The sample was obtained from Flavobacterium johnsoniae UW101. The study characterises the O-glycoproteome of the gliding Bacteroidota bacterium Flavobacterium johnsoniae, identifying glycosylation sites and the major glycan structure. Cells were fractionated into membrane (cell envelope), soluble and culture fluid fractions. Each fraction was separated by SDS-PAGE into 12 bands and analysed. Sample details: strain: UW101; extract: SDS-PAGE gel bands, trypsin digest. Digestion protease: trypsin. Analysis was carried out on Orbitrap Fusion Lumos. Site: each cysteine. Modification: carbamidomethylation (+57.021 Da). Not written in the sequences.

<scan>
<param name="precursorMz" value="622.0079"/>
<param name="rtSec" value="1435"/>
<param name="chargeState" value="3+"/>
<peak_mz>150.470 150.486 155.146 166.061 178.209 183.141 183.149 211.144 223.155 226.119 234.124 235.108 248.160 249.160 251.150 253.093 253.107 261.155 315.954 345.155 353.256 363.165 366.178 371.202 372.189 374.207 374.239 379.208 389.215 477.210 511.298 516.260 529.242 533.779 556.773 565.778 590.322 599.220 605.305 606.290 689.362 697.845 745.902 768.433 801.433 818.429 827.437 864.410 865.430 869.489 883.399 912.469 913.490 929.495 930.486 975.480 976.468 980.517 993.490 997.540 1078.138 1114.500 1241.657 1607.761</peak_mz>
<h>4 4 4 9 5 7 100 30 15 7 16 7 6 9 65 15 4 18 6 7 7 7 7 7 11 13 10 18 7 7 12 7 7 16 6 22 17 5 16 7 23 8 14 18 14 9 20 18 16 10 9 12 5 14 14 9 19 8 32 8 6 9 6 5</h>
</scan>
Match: (+26.02)-AIYLHDKQTGTVHNLK, 0.80
Peak annotations: 183.149 is a2; 211.144 is b2; 689.362 is y12²⁺; 827.437 is y14²⁺; 768.433 is y7; 374.207 is b3; 511.298 is y4; 372.189 is int. DKQ; 374.239 is y3; 869.489 is y8; 818.429 is y14-H2O²⁺; 980.517 is y9-NH3; 997.540 is y9; 366.178 is int. LHD; 529.242 is int. YLHD